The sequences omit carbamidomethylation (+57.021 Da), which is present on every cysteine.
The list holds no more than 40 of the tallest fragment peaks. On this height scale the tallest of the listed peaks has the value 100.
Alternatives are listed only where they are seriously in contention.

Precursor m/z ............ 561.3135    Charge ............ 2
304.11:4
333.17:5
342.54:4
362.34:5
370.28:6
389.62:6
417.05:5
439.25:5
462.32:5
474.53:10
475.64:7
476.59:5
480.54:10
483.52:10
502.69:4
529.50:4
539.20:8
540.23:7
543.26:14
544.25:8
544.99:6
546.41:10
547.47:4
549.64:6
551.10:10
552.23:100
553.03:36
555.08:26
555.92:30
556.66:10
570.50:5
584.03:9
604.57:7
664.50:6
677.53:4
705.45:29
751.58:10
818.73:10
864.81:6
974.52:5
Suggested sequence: VGFLTELSGAK
Est. probability: 99%
Mods: none
Chemical formula: C51H84N12O16
Precursor mass error: -0.3 ppm
Matched intensity: 37%
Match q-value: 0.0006
Observed mass: 1120.612 Da
Order not fixed by the main ion series: V1-G2, E6-L7, S8-K11
Fragment assignments:
| m/z | ion |
|---|---|
| 362.34 | y4+ |
| 474.53 | y9-H2O++ |
| 483.52 | y9++ |
| 552.23 | precursor-H2O++ |
| 604.57 | y6+ |
| 705.45 | y7+ |
| 818.73 | y8+ |

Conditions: Experimental condition: organism: Glycine max (soybean). Cleavage enzyme: trypsin. The instrument in this experiment was LTQ Orbitrap. Fragments were measured at unit resolution, so match them within 0.5 m/z.